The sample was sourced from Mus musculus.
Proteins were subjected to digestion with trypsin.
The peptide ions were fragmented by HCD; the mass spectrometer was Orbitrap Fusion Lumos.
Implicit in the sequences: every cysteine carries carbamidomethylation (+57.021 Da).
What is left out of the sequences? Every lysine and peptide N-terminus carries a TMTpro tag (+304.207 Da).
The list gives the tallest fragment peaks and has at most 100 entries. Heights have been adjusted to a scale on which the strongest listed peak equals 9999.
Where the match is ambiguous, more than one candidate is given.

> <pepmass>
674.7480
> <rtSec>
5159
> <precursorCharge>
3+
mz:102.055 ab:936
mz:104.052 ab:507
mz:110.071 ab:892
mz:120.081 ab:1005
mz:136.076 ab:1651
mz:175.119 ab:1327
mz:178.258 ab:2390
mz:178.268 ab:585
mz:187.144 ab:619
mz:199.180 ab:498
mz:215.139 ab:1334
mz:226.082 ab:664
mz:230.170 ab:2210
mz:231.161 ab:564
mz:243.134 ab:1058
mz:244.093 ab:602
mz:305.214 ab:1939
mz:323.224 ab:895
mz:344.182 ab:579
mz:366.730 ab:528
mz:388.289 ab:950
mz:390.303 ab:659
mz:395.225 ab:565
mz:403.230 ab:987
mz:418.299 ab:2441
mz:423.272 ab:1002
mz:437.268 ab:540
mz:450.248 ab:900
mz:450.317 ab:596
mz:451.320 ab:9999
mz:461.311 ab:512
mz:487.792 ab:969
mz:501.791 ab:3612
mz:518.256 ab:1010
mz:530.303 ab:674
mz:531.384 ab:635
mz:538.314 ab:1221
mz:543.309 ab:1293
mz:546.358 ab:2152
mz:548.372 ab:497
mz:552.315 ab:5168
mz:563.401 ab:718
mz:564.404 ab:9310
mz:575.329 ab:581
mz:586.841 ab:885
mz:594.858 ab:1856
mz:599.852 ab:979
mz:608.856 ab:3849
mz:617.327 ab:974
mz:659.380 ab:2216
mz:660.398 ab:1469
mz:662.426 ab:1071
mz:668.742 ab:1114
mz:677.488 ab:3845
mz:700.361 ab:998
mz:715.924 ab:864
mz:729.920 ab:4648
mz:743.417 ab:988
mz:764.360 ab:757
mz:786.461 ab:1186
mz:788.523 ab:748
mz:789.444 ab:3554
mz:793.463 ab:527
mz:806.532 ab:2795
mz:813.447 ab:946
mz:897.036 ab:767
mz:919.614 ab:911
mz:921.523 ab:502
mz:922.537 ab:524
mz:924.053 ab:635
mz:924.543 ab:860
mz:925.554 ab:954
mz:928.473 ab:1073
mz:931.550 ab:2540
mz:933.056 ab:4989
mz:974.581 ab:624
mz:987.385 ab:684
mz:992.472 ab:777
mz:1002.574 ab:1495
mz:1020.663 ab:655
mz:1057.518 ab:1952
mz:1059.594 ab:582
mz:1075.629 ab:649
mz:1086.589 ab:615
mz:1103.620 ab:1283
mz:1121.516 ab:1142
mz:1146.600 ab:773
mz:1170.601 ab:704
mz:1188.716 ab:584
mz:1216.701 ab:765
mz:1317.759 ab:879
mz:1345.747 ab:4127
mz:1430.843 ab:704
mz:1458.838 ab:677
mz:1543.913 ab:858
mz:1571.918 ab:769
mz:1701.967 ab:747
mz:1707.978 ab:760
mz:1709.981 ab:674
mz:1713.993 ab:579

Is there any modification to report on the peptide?
No, nothing to report.

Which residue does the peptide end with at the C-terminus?
K, lysine.

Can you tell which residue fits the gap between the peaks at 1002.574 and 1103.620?
Taking the difference yields 101.046, in agreement with threonine (T), residue mass 101.048.

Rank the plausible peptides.
RMPALETLEILK [secure, 99%]

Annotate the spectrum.
y1 at 451.320 | y2 at 564.404 | b7++ at 552.315 | b10++ at 729.920 | b9 at 1345.747 | b8++ at 608.856 | y3 at 677.488 | b6++ at 501.791 | y4 at 806.532 | tag ion at 305.214 | b6 at 1002.574 | internal-TL at 215.139 | b7-H2O++ at 543.309 | b7 at 1103.620 | b11++ at 786.461 | p-H2O+++ at 668.742 | internal-LE at 243.134 | b4-NH3 at 743.417 | b8-H2O++ at 599.852 | Imm-E at 102.055 | y5 at 919.614 | a9 at 1317.759 | y11-H2O at 1543.913 | b11 at 1571.918 | b8 at 1216.701 | y4-H2O at 788.523 | a10 at 1430.843 | b10 at 1458.838 | y6 at 1020.663 | a7 at 1075.629 | a6 at 974.581 | internal-TL-CO at 187.144 | b7-NH3 at 1086.589 | a8 at 1188.716 | b2-NH3 at 575.329 | internal-LET at 344.182 | b1++ at 231.161 | b5++ at 437.268 | b1 at 461.311 | Imm-M at 104.052

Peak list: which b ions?
b1, b5, b6, b7, b8, b9, b10 and b11.

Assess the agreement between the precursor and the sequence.
+0.9 ppm, based on a calculated m/z of 674.7474.

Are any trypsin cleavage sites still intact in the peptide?
Yes; the enzyme missed 1, after R1.